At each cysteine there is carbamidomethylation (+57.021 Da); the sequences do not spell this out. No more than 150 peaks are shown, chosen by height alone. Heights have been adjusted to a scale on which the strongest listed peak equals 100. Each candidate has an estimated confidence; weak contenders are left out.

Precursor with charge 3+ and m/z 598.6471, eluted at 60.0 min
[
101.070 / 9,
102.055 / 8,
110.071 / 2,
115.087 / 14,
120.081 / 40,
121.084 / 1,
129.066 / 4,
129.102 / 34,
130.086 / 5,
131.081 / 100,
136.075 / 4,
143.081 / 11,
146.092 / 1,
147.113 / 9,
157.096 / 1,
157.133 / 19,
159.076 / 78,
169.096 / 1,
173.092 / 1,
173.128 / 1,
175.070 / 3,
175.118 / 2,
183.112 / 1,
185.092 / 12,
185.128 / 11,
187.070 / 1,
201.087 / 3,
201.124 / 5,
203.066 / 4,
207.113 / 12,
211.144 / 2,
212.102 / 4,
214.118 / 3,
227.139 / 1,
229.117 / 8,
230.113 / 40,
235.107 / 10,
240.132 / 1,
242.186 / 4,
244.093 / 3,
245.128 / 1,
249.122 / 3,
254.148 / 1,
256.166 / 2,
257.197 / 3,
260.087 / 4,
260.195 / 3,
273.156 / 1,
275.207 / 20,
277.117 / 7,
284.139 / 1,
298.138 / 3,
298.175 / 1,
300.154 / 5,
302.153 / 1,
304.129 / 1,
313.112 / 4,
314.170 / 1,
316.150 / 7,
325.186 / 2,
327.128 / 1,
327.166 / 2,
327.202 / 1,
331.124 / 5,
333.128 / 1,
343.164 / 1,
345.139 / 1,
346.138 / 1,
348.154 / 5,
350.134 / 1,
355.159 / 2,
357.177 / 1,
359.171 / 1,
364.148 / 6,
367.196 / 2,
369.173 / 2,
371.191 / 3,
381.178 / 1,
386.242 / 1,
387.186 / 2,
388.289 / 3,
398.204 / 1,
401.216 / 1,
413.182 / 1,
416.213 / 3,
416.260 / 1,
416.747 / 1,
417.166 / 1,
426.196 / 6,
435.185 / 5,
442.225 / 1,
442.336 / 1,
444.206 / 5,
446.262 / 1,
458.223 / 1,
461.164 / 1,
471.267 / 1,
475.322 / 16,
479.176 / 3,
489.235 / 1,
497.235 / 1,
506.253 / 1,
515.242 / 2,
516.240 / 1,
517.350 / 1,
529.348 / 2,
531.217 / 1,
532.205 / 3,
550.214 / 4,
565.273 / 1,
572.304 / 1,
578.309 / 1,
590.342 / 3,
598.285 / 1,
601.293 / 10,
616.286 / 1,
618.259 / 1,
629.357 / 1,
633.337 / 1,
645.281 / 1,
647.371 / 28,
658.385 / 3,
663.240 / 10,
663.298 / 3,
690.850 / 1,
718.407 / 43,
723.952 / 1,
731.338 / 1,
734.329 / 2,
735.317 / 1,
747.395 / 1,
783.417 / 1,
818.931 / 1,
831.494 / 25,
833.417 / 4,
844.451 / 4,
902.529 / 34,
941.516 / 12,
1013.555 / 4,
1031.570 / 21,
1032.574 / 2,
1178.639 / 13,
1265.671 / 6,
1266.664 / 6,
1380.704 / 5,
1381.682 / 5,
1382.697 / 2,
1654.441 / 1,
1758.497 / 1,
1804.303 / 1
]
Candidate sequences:
1. SAAALDSFEALAGDSIKK [firm, 99%]
Modifications: none; Mass error: -0.7 ppm; Matched intensity: 81%; Bond coverage: 15 of 17; From protein: Molybdate ABC transporter, periplasmic molybdate-binding protein (HMPREF9195_00632, A0AA87TFT7); Neutral mass: 1792.919 Da; Stretches of unproven order: S1-A2, G13-D14
Ions assigned: 101.07 -> int. AG-CO, 102.06 -> imm(E), 115.09 -> int. AA-CO, 120.08 -> imm(F), 121.08 -> imm(F) isotope, 129.07 -> int. AG, 129.10 -> y1-H2O+, 130.09 -> y1-NH3+, 131.08 -> a2+, 143.08 -> int. AA, 147.11 -> y1+, 157.13 -> int. AL-CO, 159.08 -> b2+, 173.09 -> int. EA-CO, 173.13 -> int. SI-CO, 175.07 -> int. DS-CO, 183.11 -> int. SI-H2O, 185.13 -> int. AL, 201.09 -> int. EA, 201.12 -> int. SI, 203.07 -> int. DS, 207.11 -> int. SF-CO, 212.10 -> b3-H2O+, 214.12 -> int. AAA, 229.12 -> int. LD, 230.11 -> b3+, 235.11 -> int. SF, 242.19 -> int. IK, 244.09 -> int. AGD, 249.12 -> int. FE-CO, 256.17 -> int. AAL, 257.20 -> y2-H2O+, 260.09 -> int. GDS, 275.21 -> y2+, 277.12 -> int. FE, 298.14 -> int. LDS-H2O, 300.15 -> int. ALD, 314.17 -> int. EAL, 316.15 -> int. LDS, 327.20 -> int. AAAL, 331.12 -> int. AGDS, 346.14 -> int. SFE-H2O, 348.15 -> int. FEA, 350.13 -> int. DSF, 357.18 -> int. LAGD, 364.15 -> int. SFE, 371.19 -> int. AALD, 387.19 -> int. ALDS, 388.29 -> y3+, 435.19 -> int. SFEA, 475.32 -> y4+, 479.18 -> int. DSFE, 616.29 -> b7+, 629.36 -> y6-H2O+, 633.34 -> y12++, 647.37 -> y6+, 690.85 -> y13++, 718.41 -> y7+, 747.40 -> y14++, 831.49 -> y8+, 902.53 -> y9+, 1013.56 -> y10-H2O+, 1031.57 -> y10+, 1032.57 -> y10+ isotope, 1178.64 -> y11+, 1265.67 -> y12+, 1266.66 -> y12+ isotope, 1380.70 -> y13+

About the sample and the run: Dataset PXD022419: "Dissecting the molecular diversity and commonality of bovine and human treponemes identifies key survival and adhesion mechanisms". Experimental condition: material: cell pellet. The protease here was trypsin. Data were collected on Q Exactive.